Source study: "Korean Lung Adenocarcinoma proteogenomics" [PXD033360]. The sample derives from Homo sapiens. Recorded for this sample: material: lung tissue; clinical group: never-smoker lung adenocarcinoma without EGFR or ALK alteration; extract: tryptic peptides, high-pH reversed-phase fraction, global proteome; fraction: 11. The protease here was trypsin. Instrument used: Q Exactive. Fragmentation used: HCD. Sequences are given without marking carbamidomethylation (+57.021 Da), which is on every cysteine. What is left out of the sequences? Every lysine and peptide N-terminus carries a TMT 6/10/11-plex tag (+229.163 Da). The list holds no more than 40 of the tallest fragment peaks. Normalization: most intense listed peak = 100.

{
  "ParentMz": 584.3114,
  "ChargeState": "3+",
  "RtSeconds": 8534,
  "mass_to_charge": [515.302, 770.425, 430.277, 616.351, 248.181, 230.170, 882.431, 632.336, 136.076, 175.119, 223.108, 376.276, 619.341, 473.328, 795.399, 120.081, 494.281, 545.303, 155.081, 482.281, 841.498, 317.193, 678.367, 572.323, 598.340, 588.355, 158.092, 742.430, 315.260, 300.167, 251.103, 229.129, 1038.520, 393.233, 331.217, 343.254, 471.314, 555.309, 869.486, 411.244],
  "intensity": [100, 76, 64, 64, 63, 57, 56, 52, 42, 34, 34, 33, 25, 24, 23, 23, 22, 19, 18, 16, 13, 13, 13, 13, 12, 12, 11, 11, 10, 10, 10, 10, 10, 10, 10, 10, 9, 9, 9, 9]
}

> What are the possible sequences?
- LGDTPGVSYSDIAAR (99%)

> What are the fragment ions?
imm. Y: 136.076
int. PG: 155.081
y1-NH3: 158.092
y1: 175.119
int. SY-CO: 223.108
y2-NH3: 229.129
cleaved tag: 230.170
int. SY: 251.103
y3-NH3: 300.167
a1: 315.260
y3: 317.193
b1: 343.254
y4: 430.277
b3: 515.302
y5: 545.303
a4: 588.355
b4-H2O: 598.340
b4: 616.351
y6: 632.336
a6: 742.430
b6: 770.425
y7: 795.399
a7: 841.498
b7: 869.486
y8: 882.431
y10: 1038.520

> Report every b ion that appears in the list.
b1, b3, b4, b6 and b7.